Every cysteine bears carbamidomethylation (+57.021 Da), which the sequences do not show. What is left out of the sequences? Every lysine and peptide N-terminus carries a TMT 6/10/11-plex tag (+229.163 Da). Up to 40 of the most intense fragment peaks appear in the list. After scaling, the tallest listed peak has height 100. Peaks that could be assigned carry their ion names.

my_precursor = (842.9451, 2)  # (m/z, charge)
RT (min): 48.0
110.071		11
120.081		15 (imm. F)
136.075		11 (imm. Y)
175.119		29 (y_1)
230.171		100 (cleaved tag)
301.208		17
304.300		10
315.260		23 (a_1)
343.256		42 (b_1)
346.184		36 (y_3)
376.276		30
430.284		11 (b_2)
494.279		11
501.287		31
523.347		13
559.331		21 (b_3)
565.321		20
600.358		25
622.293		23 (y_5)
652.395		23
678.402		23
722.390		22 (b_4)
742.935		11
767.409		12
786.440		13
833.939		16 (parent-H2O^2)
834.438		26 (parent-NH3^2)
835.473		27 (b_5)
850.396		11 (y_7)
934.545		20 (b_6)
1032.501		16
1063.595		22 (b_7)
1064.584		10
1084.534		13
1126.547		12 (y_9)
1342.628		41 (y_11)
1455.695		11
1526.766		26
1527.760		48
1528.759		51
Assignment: ISEYIVEFEGNR
Probability: 99%
Modifications: only the fixed ones; Molecular formula: C73[13C]4H118N17[15N]O24; Mass error: +5.1 ppm; Matched intensity: 54%; Precursor neutral mass: 1683.876 Da; Residues the ladder does not order: F8-E9, G10-N11

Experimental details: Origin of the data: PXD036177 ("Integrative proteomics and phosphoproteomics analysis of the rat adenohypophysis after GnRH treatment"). The sample derives from Rattus norvegicus. Sample conditions: material: adenohypophysis; multiplexed conditions: negative control and GnRH (gonadorelin) treated. Protein cleavage by trypsin. MS/MS on Q Exactive HF, fragmentation by HCD.